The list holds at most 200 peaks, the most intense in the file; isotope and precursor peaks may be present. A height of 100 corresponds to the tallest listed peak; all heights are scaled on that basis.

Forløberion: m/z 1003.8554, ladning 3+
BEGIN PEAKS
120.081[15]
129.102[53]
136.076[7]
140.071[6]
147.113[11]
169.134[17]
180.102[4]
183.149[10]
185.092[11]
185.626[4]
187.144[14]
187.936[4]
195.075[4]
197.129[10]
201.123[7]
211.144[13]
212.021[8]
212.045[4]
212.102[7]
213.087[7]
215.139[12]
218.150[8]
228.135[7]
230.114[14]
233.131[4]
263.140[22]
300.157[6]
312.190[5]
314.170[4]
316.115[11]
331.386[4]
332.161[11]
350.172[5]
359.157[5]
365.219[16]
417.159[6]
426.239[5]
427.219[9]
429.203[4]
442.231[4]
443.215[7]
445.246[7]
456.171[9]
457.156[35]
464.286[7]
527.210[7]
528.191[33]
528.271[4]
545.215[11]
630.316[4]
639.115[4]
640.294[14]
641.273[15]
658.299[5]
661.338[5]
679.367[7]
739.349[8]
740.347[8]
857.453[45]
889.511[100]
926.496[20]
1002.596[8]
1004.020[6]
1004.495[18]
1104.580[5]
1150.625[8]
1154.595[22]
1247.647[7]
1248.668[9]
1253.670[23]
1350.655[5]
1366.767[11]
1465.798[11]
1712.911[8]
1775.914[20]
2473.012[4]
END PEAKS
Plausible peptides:
1. QTEDAIVYSVKPLTDAEM(+15.99)LPLSQVFAK	high, 90%
Modifications: oxidation on M18; Calculated mass: 3008.5416 Da; Intensity explained: 68%; Cleavages seen: 11 of 26; Residues the ladder does not order: Q1-T2, D4-A5, V7-K11, P12-L19, P20-L21, S22-Q23
Assignments: 120.081 Imm-F, 129.102 y1-H2O, 136.076 Imm-Y, 147.113 y1, 183.149 int PL-CO, 187.144 int LT-CO, 197.129 int LT-H2O, 201.123 y2-NH3, 211.144 int PL, 212.102 b2-H2O, 213.087 b2-NH3, 215.139 int LT, 218.150 y2, 228.135 int QV, 230.114 b2, 263.140 int VY, 300.157 int DAI, 312.190 int PLT, 316.115 int EDA, 332.161 int VYS-H2O, 350.172 int VYS, 359.157 b3, 365.219 y3, 417.159 int TEDA, 427.219 int PLTD, 456.171 b4-H2O, 457.156 b4-NH3, 464.286 y4, 527.210 b5-H2O, 528.191 b5-NH3, 545.215 b5, 640.294 b6-H2O, 641.273 b6-NH3, 658.299 b6, 679.367 y6, 739.349 b7-H2O, 740.347 b7-NH3, 857.453 b16-H2O++, 889.511 y8, 1775.914 y16

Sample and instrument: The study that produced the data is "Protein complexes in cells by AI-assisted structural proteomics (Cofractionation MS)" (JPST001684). Source species: Bacillus subtilis subsp. subtilis str. 168. Sample details: strain: 168. Digestion: trypsin. Mass spectrometer: Q Exactive.